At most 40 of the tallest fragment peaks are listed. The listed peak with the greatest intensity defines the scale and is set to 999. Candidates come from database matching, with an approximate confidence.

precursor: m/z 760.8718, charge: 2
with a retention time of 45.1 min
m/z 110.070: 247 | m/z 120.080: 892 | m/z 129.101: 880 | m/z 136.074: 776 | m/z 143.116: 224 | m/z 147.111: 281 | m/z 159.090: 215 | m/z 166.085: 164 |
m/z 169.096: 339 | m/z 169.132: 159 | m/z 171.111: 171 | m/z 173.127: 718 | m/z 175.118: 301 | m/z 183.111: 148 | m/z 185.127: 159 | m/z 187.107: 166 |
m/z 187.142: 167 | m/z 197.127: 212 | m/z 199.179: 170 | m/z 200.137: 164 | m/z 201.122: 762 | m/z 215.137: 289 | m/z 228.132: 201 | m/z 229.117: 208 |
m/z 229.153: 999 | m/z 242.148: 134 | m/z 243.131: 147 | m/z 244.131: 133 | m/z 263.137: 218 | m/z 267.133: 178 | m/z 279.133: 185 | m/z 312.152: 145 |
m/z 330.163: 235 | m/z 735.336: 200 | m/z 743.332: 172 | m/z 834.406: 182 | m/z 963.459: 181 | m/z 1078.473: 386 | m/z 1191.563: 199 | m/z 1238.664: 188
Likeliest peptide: SLELDEVMNLSDR 0.99
Modified residues: none | Molecular formula: C62H105N17O25S | Precursor mass error: +6.7 ppm | Bonds covered: 7 of 12 | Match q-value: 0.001 | Termini: one end was not made by the enzyme | Residues whose order the peaks leave open: S1-L2, M8-D12
Ions assigned: {"201.122": "b2", "173.127": "a2", "1078.473": "y9", "175.118": "y1", "330.163": "b3", "735.336": "y6", "1191.563": "y10", "834.406": "y7", "963.459": "y8", "183.111": "b2-H2O", "312.152": "b3-H2O"}

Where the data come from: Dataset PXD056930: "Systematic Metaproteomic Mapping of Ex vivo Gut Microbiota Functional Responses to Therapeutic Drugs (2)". Conditions of this sample: organism: human gut metagenome; material: feces (ex vivo cultured gut microbiota). Protease for the digest: trypsin. Instrument: Orbitrap Exploris 480; fragmentation: HCD.